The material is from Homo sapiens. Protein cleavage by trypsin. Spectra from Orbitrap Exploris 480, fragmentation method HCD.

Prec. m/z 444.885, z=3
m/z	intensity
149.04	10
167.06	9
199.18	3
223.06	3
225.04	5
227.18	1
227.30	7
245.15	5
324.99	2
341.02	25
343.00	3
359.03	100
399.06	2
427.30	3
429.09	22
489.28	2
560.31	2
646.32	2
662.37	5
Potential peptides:
1. ATDAEADVASLNR	60%
Interpreted peaks:
- 489.28: y4
- 560.31: y5